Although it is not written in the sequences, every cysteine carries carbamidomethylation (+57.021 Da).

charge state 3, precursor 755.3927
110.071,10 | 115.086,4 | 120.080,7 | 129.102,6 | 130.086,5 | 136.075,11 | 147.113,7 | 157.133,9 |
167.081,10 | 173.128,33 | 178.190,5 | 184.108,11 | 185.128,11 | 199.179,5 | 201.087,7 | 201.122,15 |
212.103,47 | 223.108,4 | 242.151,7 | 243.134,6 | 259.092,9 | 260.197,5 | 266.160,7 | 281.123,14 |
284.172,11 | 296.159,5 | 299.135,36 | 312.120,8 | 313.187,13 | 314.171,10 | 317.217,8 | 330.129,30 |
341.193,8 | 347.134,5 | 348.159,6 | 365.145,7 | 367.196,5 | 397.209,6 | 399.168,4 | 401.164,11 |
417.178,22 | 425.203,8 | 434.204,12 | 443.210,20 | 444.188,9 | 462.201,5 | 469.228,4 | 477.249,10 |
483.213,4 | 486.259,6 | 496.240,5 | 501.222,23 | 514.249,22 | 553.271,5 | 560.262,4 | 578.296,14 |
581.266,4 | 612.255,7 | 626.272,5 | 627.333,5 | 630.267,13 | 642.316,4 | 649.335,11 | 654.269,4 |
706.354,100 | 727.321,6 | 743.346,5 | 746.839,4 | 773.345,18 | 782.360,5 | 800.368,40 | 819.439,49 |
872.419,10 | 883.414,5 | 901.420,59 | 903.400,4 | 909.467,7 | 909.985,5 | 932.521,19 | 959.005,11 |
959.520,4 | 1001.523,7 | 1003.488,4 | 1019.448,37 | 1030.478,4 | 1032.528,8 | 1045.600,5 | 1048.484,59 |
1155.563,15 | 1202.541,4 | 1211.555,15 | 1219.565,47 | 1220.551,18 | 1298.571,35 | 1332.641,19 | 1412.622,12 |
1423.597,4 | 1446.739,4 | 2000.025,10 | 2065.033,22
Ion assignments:
- y7, 706.354
- y8, 819.439
- b11, 1219.565
- a2, 173.128
- b12, 1332.641
- y9, 932.521
- b11-CH4SO, 1155.563
- b2, 201.122
- y5, 578.296
- y6, 649.335
- y18 2+, 959.005
- y4, 477.249
- y3, 317.217
- y19 2+, 1032.528
- internal LGA, 242.151
- y1, 147.113
- y17 2+, 909.467
- b3, 348.159
- y1-H2O, 129.102
- y1-NH3, 130.086
- y2, 260.197
- y10, 1045.600
- b11-NH3, 1202.541
- b9, 1003.488
Candidate: TVM[+15.9949]VGDRLDTDILLGATCGLK 99%
Formula: C95H166N26O33S2
Theoretical neutral mass: 2263.1552 Da
Share of listed intensity explained: 31%
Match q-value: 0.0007

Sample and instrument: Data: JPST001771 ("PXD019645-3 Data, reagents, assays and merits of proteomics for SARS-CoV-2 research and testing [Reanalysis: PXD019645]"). Sample details: material: cells. The proteins were cleaved with trypsin. Spectrometer: Orbitrap Fusion Lumos.